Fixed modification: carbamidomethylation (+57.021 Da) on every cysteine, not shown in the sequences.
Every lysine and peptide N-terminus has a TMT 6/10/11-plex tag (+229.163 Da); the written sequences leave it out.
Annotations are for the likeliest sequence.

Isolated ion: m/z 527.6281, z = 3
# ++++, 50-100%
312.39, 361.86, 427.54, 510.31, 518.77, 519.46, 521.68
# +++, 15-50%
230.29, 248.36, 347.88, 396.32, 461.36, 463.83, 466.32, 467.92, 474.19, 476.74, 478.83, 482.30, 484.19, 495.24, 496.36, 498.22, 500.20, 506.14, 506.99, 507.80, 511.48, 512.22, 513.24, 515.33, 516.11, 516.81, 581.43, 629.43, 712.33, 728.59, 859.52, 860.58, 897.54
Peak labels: y4 at 482.30 | y5 at 629.43 | y6 at 728.59 | y7 at 859.52 | b3 at 495.24 | b3^2 at 248.36 | b4^2 at 312.39 | b5^2 at 361.86 | b6^2 at 427.54 | b7^2 at 476.74 | b7-18^2 at 467.92 | precursor-18^3 at 521.68 | y7 isotope at 860.58
Peptide: AGHQVMVFVHAR - 0.99
Theoretical neutral mass: 1579.8608 Da | Mass error: +1.0 ppm | Explained intensity: 41% | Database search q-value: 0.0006 | Protein: Activating signal cointegrator 1 complex subunit 3 (ASCC3, Q8N3C0) | Location: 714-725 | Species: Homo sapiens | Neutral mass: 1579.862 Da

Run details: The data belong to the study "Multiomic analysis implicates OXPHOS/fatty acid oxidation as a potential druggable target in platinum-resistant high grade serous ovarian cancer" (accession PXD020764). Derived from Homo sapiens. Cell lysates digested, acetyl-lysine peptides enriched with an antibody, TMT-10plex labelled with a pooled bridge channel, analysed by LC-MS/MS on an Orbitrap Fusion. Sample details: material: cells; health: high grade serous ovarian cancer; extract: acetyl-lysine peptide enrichment (acetylome); multiplexed conditions: cell line pairs (platinum-sensitive and resistant), carboplatin 8 h, 24 h or vehicle, plus bridge channel. Enzyme: trypsin. Fragmentation was carried out by CID, with Orbitrap Fusion as the instrument. Fragment tolerance: 0.5 m/z.